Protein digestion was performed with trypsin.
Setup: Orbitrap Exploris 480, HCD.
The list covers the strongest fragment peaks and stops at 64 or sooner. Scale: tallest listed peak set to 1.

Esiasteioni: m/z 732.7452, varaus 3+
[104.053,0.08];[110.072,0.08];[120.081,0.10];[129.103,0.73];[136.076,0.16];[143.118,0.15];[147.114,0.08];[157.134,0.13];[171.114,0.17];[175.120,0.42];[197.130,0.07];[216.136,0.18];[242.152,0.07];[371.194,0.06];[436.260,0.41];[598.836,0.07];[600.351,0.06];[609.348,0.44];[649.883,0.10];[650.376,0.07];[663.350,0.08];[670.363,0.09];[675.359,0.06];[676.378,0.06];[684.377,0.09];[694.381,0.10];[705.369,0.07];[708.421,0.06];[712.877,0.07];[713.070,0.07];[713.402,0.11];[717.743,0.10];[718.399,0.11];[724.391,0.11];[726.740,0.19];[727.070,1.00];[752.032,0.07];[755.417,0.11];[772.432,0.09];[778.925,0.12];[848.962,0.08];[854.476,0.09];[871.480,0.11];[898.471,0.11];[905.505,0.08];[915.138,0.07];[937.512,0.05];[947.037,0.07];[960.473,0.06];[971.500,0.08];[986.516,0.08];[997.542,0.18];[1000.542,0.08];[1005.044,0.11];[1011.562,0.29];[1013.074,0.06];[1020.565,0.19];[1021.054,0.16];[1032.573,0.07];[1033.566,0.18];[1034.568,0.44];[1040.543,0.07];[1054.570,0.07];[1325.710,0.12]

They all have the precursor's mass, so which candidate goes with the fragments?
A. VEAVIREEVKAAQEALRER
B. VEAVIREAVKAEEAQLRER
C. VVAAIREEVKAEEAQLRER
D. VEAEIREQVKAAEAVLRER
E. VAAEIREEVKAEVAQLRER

(E)
A count of matched b and y ions gives 3 for A, 5 for B, 5 for C, 4 for D and 18 for E.

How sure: confident
Ions assigned:
mz,ion
727.07,precursor-NH3^3+
175.12,y1
436.26,y7^2+
1011.56,b18^2+
726.74,precursor-H2O^3+
997.54,b9
171.11,b2
143.12,a2
1325.71,b12
778.93,y13^2+
1005.04,y17-NH3^2+
755.42,y6-NH3
898.47,b8
649.88,y11^2+
684.38,y5-NH3
772.43,y6
854.48,y7-NH3
663.35,b12^2+
1000.54,y8
598.84,b11^2+
947.04,b17^2+
1054.57,y9-NH3
242.15,b3
1040.54,y18-NH3^2+
712.88,b13^2+
371.19,b4
600.35,y10^2+